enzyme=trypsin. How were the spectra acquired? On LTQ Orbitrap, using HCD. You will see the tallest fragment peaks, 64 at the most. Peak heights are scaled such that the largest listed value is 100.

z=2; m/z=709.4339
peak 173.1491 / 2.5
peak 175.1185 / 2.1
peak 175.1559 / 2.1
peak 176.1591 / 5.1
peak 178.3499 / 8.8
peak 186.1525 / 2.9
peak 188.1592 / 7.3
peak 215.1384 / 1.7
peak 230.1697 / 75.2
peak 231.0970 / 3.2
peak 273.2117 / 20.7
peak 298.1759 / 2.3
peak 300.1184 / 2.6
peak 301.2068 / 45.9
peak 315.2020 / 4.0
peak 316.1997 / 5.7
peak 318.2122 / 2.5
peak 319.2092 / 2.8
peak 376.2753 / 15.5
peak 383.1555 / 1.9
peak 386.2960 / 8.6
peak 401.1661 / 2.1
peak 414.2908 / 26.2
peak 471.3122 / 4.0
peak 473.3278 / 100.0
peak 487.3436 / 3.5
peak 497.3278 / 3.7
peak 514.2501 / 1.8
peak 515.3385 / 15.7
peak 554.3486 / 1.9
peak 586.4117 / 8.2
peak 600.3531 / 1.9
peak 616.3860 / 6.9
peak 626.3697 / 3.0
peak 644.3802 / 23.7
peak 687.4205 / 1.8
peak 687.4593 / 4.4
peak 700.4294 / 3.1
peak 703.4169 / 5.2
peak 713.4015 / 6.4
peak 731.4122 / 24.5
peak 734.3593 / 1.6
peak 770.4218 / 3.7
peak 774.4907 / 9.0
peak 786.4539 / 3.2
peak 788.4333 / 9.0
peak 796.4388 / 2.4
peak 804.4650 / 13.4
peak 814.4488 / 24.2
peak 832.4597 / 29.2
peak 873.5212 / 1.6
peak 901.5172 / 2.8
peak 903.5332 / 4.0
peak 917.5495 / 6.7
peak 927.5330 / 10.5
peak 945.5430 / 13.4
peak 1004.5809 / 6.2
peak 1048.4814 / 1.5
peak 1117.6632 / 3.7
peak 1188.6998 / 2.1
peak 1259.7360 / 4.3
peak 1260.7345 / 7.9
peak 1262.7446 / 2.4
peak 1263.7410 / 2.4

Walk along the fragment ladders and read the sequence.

The precursor m/z of 709.4339 at charge 2+ translates to a neutral mass of 1416.853 Da.

The y ions, taken from the C-terminus, build up from water plus a proton (19.018):
y1 376.2753: +357.2575 = K(+229.16)
y2 473.3278: +97.0525 = P
y3 586.4117: +113.0839 = L/I
y4 687.4593: +101.0476 = T
y5 774.4907: +87.0314 = S
y6 903.5332: +129.0425 = E
y7 1004.5809: +101.0477 = T
y8 1117.6632: +113.0823 = L/I
What remains between the final y ion and the whole peptide (MH+)? 300.20 = A with the terminal +229.16

Series: b; read from: N-terminus; start: a proton (1.007):
b1 301.2068: +300.1995 = A with the terminal +229.16
b2 414.2908: +113.0840 = L/I
b3 515.3385: +101.0477 = T
b4 644.3802: +129.0417 = E
b5 731.4122: +87.0320 = S
b6 832.4597: +101.0475 = T
b7 945.5430: +113.0833 = L/I
Interval from the last b ion to the full peptide (MH+ less H2O): 454.31 = a gap consistent with K(+229.16) + P

So the match is [TMT6plex]-ALTESTLPK[TMT6plex], and its mass works out to 1416.859 Da. The steps do not tell L from I, so the letters chosen there are not shown by the ladders.

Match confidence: 99%
Fragment annotation:
473.33 → y2+
230.17 → cleaved tag
301.21 → b1+
832.46 → b6+
414.29 → b2+
731.41 → b5+
814.45 → b6-H2O+
644.38 → b4+
273.21 → a1+
515.34 → b3+
376.28 → y1+
945.54 → b7+
804.47 → a6+
927.53 → b7-H2O+
774.49 → y5+
386.30 → a2+
586.41 → y3+
616.39 → a4+
917.55 → a7+
713.40 → b5-H2O+
1004.58 → y7+
703.42 → a5+
687.46 → y4+
903.53 → y6+
1117.66 → y8+
497.33 → b3-H2O+
487.34 → a3+
231.10 → int(TE)
700.43 → p-H2O++
626.37 → b4-H2O+
215.14 → int(LT)